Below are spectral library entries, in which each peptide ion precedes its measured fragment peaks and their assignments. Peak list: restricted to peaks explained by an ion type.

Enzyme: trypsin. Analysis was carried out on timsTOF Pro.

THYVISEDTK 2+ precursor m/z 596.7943
[
239.112 Th / 11.1 [b2]
248.159 Th / 12.8 [y2]
263.138 Th / 9.2 [internal YV]
363.186 Th / 14.5 [y3]
402.175 Th / 100.0 [b3]
473.246 Th / 10.2 [a4]
474.224 Th / 14.3 [y4-H2O]
501.247 Th / 46.6 [b4]
546.267 Th / 39.3 [y9^2]
561.250 Th / 21.9 [y5-H2O]
579.263 Th / 75.5 [y5]
614.329 Th / 19.3 [b5]
674.332 Th / 18.7 [y6-H2O]
692.345 Th / 66.0 [y6]
791.412 Th / 62.9 [y7]
945.442 Th / 12.3 [b8]
954.473 Th / 90.1 [y8]
]
Confidence in the match: 99%

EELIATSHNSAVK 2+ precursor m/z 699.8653
[
259.088 Th / 10.6 [b2]
372.174 Th / 18.2 [b3]
404.253 Th / 9.3 [y4]
422.218 Th / 5.9 [y8^2]
457.737 Th / 7.1 [y9^2]
505.276 Th / 6.2 [y10-H2O^2]
514.279 Th / 23.7 [y10^2]
655.351 Th / 19.7 [y6]
690.859 Th / 7.8 [precursor-H2O^2]
691.352 Th / 13.4 [precursor-NH3^2]
843.429 Th / 55.9 [y8]
881.438 Th / 6.4 [b8]
896.452 Th / 15.9 [y9-H2O]
914.467 Th / 100.0 [y9]
1027.548 Th / 23.3 [y10]
]
Confidence in the match: 99%

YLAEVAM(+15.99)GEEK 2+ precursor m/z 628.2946
[
249.159 Th / 23.1 [a2]
276.155 Th / 5.8 [y2]
277.153 Th / 13.8 [b2]
334.108 Th / 5.8 [internal M(+15.99)GE]
348.190 Th / 9.2 [b3]
405.141 Th / 9.9 [internal AM(+15.99)GE]
405.195 Th / 8.5 [y3]
445.695 Th / 4.8 [y8-H2O^2]
462.216 Th / 28.5 [y4]
545.251 Th / 25.4 [y5-CH4SO]
609.256 Th / 34.7 [y5]
616.294 Th / 24.3 [y6-CH4SO]
680.291 Th / 69.0 [y6]
715.359 Th / 17.8 [y7-CH4SO]
761.341 Th / 4.7 [y7-H2O]
779.358 Th / 37.0 [y7]
908.396 Th / 53.6 [y8]
915.438 Th / 88.4 [y9-CH4SO]
961.436 Th / 11.5 [y9-H2O]
979.437 Th / 100.0 [y9]
1028.519 Th / 4.8 [y10-CH4SO]
1092.524 Th / 14.9 [y10]
]
Confidence in the match: 99%